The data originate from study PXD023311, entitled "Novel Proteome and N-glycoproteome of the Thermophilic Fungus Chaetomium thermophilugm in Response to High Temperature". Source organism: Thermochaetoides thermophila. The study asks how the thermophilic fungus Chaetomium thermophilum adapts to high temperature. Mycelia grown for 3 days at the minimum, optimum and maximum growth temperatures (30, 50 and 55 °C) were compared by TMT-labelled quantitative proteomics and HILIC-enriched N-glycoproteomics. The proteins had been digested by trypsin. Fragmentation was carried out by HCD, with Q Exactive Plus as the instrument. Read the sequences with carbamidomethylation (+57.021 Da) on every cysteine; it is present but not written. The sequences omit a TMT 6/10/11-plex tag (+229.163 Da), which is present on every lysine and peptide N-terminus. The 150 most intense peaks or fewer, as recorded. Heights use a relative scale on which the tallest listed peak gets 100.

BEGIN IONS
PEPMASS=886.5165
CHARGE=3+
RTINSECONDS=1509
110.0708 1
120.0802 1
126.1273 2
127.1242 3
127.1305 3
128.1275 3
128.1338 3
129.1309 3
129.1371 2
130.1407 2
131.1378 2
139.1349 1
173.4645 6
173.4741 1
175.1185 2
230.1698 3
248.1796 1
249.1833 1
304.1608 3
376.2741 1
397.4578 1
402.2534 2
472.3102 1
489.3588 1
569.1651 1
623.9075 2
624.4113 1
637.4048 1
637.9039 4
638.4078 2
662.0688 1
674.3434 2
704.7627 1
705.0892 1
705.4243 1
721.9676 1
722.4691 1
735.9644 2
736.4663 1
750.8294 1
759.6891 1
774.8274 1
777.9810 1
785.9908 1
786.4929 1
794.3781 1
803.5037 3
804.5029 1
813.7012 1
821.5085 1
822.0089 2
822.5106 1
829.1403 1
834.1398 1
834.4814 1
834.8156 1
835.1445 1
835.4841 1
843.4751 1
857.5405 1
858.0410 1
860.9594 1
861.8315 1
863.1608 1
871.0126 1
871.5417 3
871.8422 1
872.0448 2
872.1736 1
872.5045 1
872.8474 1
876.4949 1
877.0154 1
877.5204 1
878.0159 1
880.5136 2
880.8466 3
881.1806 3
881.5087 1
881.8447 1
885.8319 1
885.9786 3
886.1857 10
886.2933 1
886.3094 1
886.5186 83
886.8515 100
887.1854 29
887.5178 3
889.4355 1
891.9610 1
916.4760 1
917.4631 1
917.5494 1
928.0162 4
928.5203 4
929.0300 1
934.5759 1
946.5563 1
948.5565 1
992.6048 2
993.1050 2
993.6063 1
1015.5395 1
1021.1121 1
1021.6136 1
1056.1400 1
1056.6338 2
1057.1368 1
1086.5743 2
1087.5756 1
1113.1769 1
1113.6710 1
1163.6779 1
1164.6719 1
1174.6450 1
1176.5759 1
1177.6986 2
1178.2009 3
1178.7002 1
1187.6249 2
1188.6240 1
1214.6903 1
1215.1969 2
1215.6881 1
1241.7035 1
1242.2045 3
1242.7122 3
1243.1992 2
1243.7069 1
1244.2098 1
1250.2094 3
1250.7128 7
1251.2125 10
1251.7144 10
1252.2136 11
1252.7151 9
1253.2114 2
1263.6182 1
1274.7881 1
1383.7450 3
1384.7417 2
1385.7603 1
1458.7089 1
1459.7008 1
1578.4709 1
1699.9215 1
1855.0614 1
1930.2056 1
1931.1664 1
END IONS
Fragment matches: y1 175.1185; y2 304.1608; y6 674.3434; y8 916.4760; y9 1015.5395; y10 1086.5743; y11 1187.6249; y13 1383.7450; y14++ 871.0126; y15 1855.0614; y15++ 928.0162; b3 803.5037; b3++ 402.2534; b4 917.5494; b5 1274.7881; b5++ 637.9039; b7++ 735.9644; b8++ 786.4929; b9++ 822.0089; b10++ 871.5417; b12++ 992.6048; b13++ 1021.1121; b14++ 1056.6338; b15++ 1113.1769; b16++ 1177.6986; b17++ 1242.2045; b8-NH3++ 777.9810; precursor-H2O+++ 880.5136; precursor+++ 886.5186; int. NK 472.3102; whole tag 230.1698; tag reporter 126.1273; tag reporter 127.1242; tag reporter 127.1305; tag reporter 128.1275; tag reporter 128.1338; tag reporter 129.1309; tag reporter 129.1371; tag reporter 130.1407; tag reporter 131.1378; b5++ iso1 638.4078; b7++ iso1 736.4663; b3 iso1 804.5029; b9++ iso1 822.5106; b10++ iso1 872.0448; precursor-H2O+++ iso1 880.8466; precursor-H2O+++ iso2 881.1806; precursor-H2O+++ iso3 881.5087; precursor+++ iso1 886.8515; precursor+++ iso2 887.1854; precursor+++ iso3 887.5178; y15++ iso1 928.5203; y15++ iso2 929.0300; b12++ iso1 993.1050; b12++ iso2 993.6063; b13++ iso1 1021.6136; b14++ iso1 1057.1368; y10 iso1 1087.5756; b15++ iso1 1113.6710; b16++ iso1 1178.2009; b16++ iso2 1178.7002; y11 iso1 1188.6240; b17++ iso1 1242.7122; y13 iso1 1384.7417
Call: TKDNKPVTAVIEGALEER
ID confidence: very strong, 99%
Modifications: only the fixed ones
Monoisotopic mass: 2656.5368 Da
Error: -3.4 ppm
Explained intensity: 73%
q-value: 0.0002
From protein: Survival factor 1 (CTHT_0031420, G0S4L4)
Position in protein: 300-317
Protein's organism: Chaetomium thermophilum
Precursor neutral mass: 2656.528 Da
Order not shown by the fragments: T1-D3, P6-V7, I11-E12